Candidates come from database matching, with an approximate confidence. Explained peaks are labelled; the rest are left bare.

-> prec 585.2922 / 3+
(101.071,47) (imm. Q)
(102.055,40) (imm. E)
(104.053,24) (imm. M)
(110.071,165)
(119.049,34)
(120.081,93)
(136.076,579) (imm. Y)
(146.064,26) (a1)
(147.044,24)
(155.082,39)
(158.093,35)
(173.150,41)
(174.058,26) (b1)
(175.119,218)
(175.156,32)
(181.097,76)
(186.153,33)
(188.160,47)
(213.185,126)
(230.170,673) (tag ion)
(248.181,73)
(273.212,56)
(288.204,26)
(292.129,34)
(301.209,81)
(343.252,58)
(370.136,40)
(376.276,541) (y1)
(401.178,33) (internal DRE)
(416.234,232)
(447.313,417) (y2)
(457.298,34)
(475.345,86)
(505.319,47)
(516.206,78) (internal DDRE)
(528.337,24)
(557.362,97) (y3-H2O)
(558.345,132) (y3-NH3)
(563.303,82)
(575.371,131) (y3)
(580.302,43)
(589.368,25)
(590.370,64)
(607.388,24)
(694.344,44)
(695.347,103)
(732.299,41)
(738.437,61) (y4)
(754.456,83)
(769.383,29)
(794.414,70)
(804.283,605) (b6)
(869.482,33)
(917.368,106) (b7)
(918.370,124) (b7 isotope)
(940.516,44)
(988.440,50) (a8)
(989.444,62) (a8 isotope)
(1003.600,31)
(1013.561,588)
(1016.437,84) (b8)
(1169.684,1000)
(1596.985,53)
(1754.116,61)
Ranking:
1) (ac)-MDDREDLVYQAK(tmt) | 99%
Mods: acetylation on the N-terminus and a TMT 6/10/11-plex tag on K12
Formula: C72[13C]4H121N18[15N]O26S
Calculated mass: 1752.8555 Da
Mass error: -0.4 ppm
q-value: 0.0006
Species: Homo sapiens
Residues whose order the peaks leave open: D2-D6

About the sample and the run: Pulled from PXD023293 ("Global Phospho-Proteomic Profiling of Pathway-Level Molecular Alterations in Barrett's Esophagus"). The biological material was derived from Homo sapiens. Biopsies lysed in 8 M urea, homogenized, reduced/alkylated, trypsin digested, TMT-11plex labelled and pooled; offline reverse-phase fractionation (discovery cohort); TiO2 phosphopeptide enrichment; Easy nLC 1200 nanoflow LC on Q Exactive HF-X, HCD; MaxQuant search. Experimental condition: material: esophageal biopsy; multiplexed: Barrett's esophagus, paired adjacent normal and non-Barrett's control biopsies. The digest was prepared with trypsin. Acquired on Q Exactive HF-X. Processing: isotope clusters collapsed and converted to charge 1; other peaks left as measured.